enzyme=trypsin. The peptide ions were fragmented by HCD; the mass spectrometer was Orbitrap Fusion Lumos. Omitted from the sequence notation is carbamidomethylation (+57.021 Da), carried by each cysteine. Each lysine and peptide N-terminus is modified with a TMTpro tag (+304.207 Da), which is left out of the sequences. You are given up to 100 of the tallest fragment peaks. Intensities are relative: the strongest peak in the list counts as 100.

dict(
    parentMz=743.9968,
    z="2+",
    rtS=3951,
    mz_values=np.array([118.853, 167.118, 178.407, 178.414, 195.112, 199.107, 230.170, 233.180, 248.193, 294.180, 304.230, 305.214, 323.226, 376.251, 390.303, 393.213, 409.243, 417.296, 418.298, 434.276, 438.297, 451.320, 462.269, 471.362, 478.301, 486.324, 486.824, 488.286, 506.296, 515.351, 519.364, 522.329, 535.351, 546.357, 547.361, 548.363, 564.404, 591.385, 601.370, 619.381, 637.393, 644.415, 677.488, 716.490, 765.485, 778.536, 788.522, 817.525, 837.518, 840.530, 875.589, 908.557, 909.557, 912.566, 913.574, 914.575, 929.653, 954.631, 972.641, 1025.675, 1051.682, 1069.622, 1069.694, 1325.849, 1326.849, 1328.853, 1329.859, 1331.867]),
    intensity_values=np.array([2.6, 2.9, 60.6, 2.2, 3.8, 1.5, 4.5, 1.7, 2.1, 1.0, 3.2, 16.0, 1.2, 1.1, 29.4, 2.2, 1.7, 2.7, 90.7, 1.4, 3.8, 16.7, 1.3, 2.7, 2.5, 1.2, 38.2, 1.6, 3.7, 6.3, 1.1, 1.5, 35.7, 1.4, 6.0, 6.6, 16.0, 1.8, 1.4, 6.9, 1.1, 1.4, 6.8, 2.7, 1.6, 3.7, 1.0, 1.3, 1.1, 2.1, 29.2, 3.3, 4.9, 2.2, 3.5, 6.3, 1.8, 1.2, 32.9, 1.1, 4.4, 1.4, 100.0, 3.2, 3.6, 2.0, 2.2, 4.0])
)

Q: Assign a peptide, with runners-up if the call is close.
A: {"LPPPTILK": 0.99}

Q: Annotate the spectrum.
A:
y7+: 1069.694
b1+: 418.298
y6++: 486.824
y7++: 535.351
y6+: 972.641
a1+: 390.303
y5+: 875.589
y1+: 451.320
y2+: 564.404
cleaved tag: 305.214
internal PPPTIL: 619.381
y3+: 677.488
b2+: 515.351
y7-H2O+: 1051.682
internal PP: 195.112
y5++: 438.297
y4+: 778.536
internal PPPTI: 506.296
internal PP-CO: 167.118
internal PPPT: 393.213
internal PPTI: 409.243
internal PPTIL: 522.329
internal PT: 199.107
y6-H2O+: 954.631